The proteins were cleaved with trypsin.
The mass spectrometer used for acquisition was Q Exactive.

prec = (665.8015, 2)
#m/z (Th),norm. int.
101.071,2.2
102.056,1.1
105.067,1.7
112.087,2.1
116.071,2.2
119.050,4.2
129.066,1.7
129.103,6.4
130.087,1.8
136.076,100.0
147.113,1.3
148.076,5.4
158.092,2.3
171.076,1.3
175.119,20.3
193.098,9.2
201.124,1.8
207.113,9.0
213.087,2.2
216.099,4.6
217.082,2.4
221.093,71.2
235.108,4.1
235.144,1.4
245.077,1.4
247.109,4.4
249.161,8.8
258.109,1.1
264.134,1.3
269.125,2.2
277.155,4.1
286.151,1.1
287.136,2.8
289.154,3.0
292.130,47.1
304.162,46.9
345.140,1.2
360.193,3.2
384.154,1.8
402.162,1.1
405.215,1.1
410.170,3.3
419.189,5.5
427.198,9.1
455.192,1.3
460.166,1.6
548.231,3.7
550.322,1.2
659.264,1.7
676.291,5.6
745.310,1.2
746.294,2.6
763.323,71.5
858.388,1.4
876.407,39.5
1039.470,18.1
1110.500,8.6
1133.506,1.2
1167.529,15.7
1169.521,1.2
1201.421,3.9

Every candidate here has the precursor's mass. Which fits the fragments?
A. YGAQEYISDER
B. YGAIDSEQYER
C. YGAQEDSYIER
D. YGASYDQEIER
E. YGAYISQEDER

Option E, YGAYISQEDER.

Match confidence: near certain, 99%
Assigned peaks:
101.071 Imm-Q
102.056 Imm-E
112.087 Imm-R-NH3
129.066 internal GA
136.076 Imm-Y
158.092 y1-NH3
175.119 y1
193.098 a2
201.124 internal IS
207.113 internal AY-CO
216.099 internal SQ
217.082 internal ED-CO
221.093 b2
235.108 internal AY
245.077 internal ED
249.161 internal YI-CO
258.109 internal QE
264.134 a3
277.155 internal YI
286.151 y2-H2O
287.136 y2-NH3
292.130 b3
304.162 y2
345.140 internal SQE
402.162 y3-NH3
405.215 internal GAYI
419.189 y3
427.198 a4
455.192 b4
460.166 internal SQED
548.231 y4
659.264 y5-NH3
676.291 y5
745.310 y6-H2O
746.294 y6-NH3
763.323 y6
858.388 y7-H2O
876.407 y7
1039.470 y8
1110.500 y9
1167.529 y10